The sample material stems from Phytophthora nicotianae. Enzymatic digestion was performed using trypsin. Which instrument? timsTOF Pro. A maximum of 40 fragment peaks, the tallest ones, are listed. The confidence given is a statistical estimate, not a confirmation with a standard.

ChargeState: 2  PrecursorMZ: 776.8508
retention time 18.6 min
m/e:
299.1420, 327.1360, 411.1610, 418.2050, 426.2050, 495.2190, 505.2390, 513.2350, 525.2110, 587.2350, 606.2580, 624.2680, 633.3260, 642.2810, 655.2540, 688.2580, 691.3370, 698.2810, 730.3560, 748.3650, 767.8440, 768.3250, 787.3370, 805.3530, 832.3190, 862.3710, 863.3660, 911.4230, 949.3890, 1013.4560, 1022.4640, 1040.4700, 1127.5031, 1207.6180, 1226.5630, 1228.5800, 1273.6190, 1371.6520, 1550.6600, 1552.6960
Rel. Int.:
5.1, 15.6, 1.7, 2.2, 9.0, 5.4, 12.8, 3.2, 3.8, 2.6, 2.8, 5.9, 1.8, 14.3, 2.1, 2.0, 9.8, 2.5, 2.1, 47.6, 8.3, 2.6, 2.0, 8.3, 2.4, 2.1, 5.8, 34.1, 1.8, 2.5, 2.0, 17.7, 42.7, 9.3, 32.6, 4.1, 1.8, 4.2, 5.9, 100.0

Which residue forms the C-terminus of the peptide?
Residue: arginine (R).

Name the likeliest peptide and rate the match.
YYVSEYGSVSGADR, 0.99

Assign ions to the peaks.
418.2050: y4
505.2390: y5
691.3370: y7
748.3650: y8
911.4230: y9
1040.4700: y10
1127.5031: y11
1226.5630: y12
327.1360: b2
426.2050: b3
513.2350: b4
642.2810: b5
805.3530: b6
862.3710: b7
949.3890: b8
730.3560: y8-H2O
1022.4640: y10-H2O
1371.6520: y13-H2O
495.2190: b4-H2O
624.2680: b5-H2O
787.3370: b6-H2O
299.1420: a2
767.8440: precursor-H2O++
768.3250: precursor-NH3++
1552.6960: precursor